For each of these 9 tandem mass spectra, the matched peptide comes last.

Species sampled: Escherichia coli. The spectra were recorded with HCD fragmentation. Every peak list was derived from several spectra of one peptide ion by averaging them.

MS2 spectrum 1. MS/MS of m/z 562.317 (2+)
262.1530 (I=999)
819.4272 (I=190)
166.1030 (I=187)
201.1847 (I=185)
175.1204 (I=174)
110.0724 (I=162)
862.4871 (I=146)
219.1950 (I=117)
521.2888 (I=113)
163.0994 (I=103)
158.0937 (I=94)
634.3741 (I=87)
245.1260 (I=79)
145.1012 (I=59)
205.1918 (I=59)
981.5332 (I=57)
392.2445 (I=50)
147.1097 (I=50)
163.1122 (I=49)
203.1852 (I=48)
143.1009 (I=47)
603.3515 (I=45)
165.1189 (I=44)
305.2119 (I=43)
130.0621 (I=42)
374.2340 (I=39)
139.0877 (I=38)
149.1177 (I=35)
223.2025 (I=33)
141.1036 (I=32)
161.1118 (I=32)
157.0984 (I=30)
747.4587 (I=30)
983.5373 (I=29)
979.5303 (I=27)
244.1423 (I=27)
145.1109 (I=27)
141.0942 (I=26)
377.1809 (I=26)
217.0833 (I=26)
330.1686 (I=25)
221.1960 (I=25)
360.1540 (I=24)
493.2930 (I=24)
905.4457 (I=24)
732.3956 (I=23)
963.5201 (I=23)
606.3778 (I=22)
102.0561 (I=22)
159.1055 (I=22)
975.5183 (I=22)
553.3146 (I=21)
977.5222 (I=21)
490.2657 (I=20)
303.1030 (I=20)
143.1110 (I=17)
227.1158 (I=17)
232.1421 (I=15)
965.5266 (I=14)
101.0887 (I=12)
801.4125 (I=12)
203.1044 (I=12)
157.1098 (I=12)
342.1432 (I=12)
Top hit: [iTRAQ8plex]-SELLDSR (confidence 99%)
Formula: C40[13C]7H82N13[15N]O17; Bonds covered: 6 of 6
What each peak is: 102.0561 immonium E; 157.1098 y1-H2O; 158.0937 y1-NH3; 175.1204 y1; 244.1423 y2-H2O; 245.1260 y2-NH3; 262.1530 y2; 305.2119 tag ion; 360.1540 y3-NH3; 377.1809 y3; 392.2445 b1; 490.2657 y4; 493.2930 a2; 521.2888 b2; 553.3146 parent-H2O²⁺; 603.3515 y5; 606.3778 a3; 634.3741 b3; 732.3956 y6; 747.4587 b4; 862.4871 b5

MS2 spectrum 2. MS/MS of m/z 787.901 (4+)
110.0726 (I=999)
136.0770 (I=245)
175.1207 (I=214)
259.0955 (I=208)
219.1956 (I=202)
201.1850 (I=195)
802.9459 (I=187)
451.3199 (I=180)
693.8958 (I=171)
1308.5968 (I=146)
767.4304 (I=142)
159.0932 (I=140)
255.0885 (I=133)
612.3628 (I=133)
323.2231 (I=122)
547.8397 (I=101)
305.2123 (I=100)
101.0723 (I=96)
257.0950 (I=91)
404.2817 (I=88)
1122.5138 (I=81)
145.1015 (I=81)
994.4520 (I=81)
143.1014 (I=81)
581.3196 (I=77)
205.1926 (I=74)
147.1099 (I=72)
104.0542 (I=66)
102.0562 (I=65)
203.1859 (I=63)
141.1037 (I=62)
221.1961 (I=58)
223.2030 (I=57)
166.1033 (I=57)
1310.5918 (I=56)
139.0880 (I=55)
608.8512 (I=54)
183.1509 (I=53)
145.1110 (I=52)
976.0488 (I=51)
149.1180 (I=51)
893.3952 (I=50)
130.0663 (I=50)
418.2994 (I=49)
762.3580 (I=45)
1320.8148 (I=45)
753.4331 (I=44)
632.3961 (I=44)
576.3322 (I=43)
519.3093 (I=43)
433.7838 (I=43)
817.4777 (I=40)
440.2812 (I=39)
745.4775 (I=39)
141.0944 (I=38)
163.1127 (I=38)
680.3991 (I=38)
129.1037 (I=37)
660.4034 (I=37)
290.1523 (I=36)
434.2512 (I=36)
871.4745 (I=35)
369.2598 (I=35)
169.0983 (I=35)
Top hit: [iTRAQ8plex]-K[iTRAQ8plex]EIDEYFAHVWQTMQAC[Carbamidomethyl]IDR (confidence 99%)
Formula: C126[13C]14H214N36[15N]2O40S2; Bonds covered: 15 of 19
What each peak is: 101.0723 immonium Q; 102.0562 immonium E; 104.0542 immonium M; 110.0726 immonium H; 136.0770 immonium Y; 159.0932 immonium W; 175.1207 y1; 290.1523 y2; 305.2123 tag ion; 369.2598 b1²⁺; 433.7838 b2²⁺; 547.8397 b4²⁺; 581.3196 b9³⁺; 612.3628 b5²⁺; 693.8958 b6²⁺; 762.3580 y6; 767.4304 b7²⁺; 802.9459 b8²⁺; 871.4745 b9²⁺; 893.3952 y7; 994.4520 y8; 1122.5138 y9; 1308.5968 y10

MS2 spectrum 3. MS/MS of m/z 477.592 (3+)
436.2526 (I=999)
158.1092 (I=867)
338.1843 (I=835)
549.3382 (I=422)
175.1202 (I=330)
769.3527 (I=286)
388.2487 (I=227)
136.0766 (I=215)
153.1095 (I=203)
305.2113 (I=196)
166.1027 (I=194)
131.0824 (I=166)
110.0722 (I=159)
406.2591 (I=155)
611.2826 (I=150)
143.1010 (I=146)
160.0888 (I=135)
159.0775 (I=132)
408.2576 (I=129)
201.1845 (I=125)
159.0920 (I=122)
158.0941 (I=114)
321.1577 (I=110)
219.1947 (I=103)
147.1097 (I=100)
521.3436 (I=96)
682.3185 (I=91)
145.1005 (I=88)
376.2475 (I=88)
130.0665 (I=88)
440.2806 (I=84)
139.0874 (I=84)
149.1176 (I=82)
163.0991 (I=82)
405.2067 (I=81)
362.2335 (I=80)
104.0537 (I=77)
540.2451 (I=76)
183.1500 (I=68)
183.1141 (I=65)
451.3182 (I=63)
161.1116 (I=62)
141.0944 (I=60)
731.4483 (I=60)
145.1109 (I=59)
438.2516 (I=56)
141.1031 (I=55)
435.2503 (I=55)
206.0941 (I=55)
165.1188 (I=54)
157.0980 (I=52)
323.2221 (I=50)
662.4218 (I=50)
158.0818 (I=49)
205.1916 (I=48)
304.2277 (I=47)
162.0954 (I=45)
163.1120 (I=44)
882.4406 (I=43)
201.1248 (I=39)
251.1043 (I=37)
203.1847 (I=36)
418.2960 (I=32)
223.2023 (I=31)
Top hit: [iTRAQ8plex]-MIISAASDYR (confidence 99%)
Formula: C55[13C]7H103N16[15N]O19S; Bonds covered: 8 of 9
What each peak is: 104.0537 immonium M; 131.0824 int. SA-CO; 136.0766 immonium Y; 158.0941 y1-NH3; 159.0775 int. SA; 175.1202 y1; 183.1141 int. IS-H2O; 201.1248 int. IS; 305.2113 tag ion; 321.1577 y2-NH3; 338.1843 y2; 408.2576 a1; 436.2526 b1; 521.3436 a2; 540.2451 y4; 549.3382 b2; 611.2826 y5; 662.4218 b3; 682.3185 y6; 731.4483 b4-H2O; 769.3527 y7; 882.4406 y8

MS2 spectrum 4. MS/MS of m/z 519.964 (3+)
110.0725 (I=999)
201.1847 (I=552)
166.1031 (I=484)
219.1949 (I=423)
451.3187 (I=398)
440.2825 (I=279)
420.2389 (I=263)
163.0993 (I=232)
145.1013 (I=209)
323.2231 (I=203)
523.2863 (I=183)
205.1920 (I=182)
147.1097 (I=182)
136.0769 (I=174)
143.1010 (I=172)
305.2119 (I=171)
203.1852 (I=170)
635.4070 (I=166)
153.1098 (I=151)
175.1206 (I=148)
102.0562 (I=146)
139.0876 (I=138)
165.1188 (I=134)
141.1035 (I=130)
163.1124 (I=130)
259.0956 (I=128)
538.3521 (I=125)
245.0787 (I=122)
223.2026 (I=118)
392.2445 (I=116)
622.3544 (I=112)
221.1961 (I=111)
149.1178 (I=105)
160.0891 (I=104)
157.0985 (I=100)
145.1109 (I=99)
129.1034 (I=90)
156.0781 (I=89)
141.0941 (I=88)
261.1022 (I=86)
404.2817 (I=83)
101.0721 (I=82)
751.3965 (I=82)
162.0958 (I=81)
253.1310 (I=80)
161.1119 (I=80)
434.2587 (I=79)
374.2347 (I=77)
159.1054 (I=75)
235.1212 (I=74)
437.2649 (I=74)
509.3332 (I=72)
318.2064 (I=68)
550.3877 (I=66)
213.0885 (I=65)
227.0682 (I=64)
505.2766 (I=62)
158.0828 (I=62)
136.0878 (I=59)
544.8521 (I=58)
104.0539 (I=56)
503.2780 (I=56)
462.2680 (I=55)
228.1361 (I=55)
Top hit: [iTRAQ8plex]-SMVETAPSK[iTRAQ8plex] (confidence 90%)
Formula: C53[13C]14H116N16[15N]2O21S; Bonds covered: 7 of 8
What each peak is: 102.0562 immonium E; 104.0539 immonium M; 305.2119 tag ion; 318.2064 y3²⁺; 392.2445 b1; 451.3187 y1; 505.2766 b2-H2O; 523.2863 b2; 538.3521 y2; 622.3544 b3; 635.4070 y3; 751.3965 b4

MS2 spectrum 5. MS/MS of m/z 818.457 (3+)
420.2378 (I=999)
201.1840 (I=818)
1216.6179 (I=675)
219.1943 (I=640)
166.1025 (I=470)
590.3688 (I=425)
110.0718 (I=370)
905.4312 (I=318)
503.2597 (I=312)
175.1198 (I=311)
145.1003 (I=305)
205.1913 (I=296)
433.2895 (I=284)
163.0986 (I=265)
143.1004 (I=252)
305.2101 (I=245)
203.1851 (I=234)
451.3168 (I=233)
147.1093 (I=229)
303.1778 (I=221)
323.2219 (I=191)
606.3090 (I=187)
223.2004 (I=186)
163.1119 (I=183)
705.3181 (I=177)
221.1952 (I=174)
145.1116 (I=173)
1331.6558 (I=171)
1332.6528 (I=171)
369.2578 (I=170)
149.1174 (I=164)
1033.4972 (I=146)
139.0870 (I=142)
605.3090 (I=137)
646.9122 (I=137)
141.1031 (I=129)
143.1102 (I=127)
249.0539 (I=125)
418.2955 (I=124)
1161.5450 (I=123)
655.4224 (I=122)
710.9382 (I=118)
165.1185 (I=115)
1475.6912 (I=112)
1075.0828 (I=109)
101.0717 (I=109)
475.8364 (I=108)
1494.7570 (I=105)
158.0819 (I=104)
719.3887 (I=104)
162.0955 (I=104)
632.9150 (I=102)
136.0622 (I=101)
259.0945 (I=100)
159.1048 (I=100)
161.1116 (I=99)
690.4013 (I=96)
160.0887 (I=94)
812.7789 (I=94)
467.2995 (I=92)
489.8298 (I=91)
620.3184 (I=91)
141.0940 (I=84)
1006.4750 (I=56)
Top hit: [iTRAQ8plex]-K[iTRAQ8plex]QISNLQQSISDAEQR (confidence 99%)
Formula: C89[13C]14H177N31[15N]2O35; Bonds covered: 11 of 15
What each peak is: 101.0717 immonium Q; 175.1198 y1; 303.1778 y2; 305.2101 tag ion; 369.2578 b1²⁺; 433.2895 b2²⁺; 489.8298 b3²⁺; 503.2597 y4; 590.3688 b5²⁺; 646.9122 b6²⁺; 705.3181 y6; 710.9382 b7²⁺; 812.7789 parent-NH3³⁺; 905.4312 y8; 1033.4972 y9; 1161.5450 y10; 1475.6912 y13

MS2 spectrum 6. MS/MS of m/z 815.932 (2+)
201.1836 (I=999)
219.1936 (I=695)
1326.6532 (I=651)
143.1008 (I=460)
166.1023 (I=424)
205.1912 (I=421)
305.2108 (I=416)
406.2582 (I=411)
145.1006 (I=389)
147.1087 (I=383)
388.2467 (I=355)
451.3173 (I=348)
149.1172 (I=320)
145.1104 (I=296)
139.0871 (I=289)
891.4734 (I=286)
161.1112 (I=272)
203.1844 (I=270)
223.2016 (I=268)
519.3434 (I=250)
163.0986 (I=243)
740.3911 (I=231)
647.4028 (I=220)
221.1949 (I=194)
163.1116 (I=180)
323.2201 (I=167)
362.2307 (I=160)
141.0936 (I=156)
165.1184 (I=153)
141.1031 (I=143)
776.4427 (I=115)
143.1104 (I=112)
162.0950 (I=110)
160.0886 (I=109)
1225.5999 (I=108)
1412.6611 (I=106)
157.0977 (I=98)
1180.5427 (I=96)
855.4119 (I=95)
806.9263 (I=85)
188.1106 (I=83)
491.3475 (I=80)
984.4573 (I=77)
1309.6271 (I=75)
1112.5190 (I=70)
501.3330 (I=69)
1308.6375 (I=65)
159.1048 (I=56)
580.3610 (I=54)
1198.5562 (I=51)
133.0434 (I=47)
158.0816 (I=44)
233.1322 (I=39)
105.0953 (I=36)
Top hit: [iTRAQ8plex]-TLQEDC[Carbamidomethyl]EK[iTRAQ8plex] (confidence 99%)
Formula: C54[13C]14H115N17[15N]2O24S; Bonds covered: 7 of 7
What each peak is: 133.0434 immonium C(cam); 305.2108 tag ion; 406.2582 b1; 451.3173 y1; 491.3475 a2; 501.3330 b2-H2O; 519.3434 b2; 580.3610 y2; 647.4028 b3; 740.3911 y3; 776.4427 b4; 806.9263 parent-H2O²⁺; 855.4119 y4; 891.4734 b5; 984.4573 y5; 1112.5190 y6; 1180.5427 b7; 1225.5999 y7

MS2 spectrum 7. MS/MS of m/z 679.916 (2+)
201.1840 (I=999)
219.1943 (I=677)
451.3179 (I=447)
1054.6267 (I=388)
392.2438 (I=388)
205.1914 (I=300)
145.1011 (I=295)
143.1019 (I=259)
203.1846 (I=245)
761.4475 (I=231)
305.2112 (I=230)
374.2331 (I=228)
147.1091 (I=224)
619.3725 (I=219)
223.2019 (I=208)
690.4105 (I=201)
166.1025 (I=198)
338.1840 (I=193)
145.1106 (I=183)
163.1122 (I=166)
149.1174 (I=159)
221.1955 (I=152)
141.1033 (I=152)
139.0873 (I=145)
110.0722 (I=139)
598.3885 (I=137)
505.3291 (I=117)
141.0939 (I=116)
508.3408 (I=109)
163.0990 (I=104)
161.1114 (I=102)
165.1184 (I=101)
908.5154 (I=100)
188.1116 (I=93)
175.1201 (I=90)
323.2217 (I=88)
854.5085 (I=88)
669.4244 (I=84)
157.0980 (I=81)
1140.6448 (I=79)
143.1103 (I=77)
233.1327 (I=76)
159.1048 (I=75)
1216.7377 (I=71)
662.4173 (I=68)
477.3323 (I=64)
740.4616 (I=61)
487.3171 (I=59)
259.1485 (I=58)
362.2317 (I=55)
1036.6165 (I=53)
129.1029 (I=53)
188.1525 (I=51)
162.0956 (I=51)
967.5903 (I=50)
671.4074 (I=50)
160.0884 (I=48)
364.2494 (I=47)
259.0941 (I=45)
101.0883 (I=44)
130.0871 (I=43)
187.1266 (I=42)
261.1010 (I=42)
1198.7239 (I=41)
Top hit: [iTRAQ8plex]-SINAAFK[iTRAQ8plex] (confidence 99%)
Formula: C48[13C]14H103N15[15N]2O16; Bonds covered: 6 of 6
What each peak is: 305.2112 tag ion; 364.2494 a1; 392.2438 b1; 451.3179 y1; 477.3323 a2; 487.3171 b2-H2O; 505.3291 b2; 598.3885 y2; 619.3725 b3; 662.4173 a4; 669.4244 y3; 671.4074 parent-NH3²⁺; 690.4105 b4; 740.4616 y4; 761.4475 b5; 854.5085 y5; 908.5154 b6; 967.5903 y6

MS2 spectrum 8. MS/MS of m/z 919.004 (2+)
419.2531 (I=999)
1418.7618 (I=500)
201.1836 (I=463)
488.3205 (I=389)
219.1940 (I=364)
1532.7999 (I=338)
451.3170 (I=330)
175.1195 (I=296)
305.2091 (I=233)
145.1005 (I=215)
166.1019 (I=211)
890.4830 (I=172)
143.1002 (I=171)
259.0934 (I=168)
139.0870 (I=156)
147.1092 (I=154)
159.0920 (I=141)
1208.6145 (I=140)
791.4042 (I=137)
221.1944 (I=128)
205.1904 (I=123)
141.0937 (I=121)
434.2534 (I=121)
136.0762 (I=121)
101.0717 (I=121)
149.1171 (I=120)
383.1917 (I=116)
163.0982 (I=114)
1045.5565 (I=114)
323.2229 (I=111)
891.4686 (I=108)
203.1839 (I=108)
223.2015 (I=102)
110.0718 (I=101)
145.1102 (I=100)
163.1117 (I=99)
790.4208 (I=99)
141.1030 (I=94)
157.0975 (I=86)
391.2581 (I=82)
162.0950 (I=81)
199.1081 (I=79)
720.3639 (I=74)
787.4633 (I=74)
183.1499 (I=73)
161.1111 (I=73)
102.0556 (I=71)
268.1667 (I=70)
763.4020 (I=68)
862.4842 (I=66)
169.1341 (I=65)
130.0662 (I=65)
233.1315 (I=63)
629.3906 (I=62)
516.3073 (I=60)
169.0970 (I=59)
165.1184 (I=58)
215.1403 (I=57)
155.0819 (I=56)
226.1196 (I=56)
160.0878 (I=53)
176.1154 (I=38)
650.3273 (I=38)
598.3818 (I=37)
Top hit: [iTRAQ8plex]-NPLYEEIADVTIR (confidence 99%)
Formula: C75[13C]7H133N20[15N]O26; Bonds covered: 7 of 12
What each peak is: 102.0556 immonium E; 136.0762 immonium Y; 175.1195 y1; 305.2091 tag ion; 391.2581 a1; 419.2531 b1; 488.3205 y4; 516.3073 b2; 629.3906 b3; 787.4633 y7; 1045.5565 y9; 1208.6145 y10; 1418.7618 y12; 1532.7999 b11-NH3

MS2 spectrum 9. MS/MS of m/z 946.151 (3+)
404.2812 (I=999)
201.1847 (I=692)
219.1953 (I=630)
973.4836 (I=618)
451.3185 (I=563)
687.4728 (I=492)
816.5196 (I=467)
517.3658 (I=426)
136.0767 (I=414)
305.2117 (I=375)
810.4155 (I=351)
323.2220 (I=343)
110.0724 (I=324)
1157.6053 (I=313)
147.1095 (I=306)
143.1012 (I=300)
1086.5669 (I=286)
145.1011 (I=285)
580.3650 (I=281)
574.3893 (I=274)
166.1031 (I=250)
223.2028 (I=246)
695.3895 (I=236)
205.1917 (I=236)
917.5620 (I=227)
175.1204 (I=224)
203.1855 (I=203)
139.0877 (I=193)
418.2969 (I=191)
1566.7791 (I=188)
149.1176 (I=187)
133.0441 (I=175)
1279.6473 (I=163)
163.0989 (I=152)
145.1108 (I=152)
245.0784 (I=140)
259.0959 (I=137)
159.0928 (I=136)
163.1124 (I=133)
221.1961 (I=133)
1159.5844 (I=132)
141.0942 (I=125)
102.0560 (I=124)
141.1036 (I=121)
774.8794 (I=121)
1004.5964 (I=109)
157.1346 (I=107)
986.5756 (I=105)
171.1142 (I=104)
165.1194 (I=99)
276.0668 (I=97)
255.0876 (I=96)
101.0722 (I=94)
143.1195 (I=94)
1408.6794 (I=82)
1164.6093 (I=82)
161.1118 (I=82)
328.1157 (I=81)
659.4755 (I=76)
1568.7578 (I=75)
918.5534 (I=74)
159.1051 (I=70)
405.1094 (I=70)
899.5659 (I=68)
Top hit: [iTRAQ8plex]-VLGIETSC[Carbamidomethyl]DETGIAIYDDEK[iTRAQ8plex] (confidence 99%)
Formula: C108[13C]14H198N28[15N]2O44S; Bonds covered: 17 of 19
What each peak is: 102.0560 immonium E; 133.0441 immonium C(cam); 136.0767 immonium Y; 143.1195 int. LG-CO; 171.1142 int. LG; 245.0784 int. DE; 276.0668 int. C[Carbamidomethyl]D; 305.2117 tag ion; 404.2812 b1; 405.1094 int. C[Carbamidomethyl]DE; 451.3185 y1; 517.3658 b2; 574.3893 b3; 580.3650 y2; 659.4755 a4; 687.4728 b4; 695.3895 y3; 810.4155 y4; 816.5196 b5; 899.5659 b6-H2O; 917.5620 b6; 918.5534 b6 iso1; 973.4836 y5; 986.5756 b7-H2O; 1004.5964 b7; 1086.5669 y6; 1157.6053 y7; 1279.6473 b9; 1408.6794 b10; 1566.7791 b12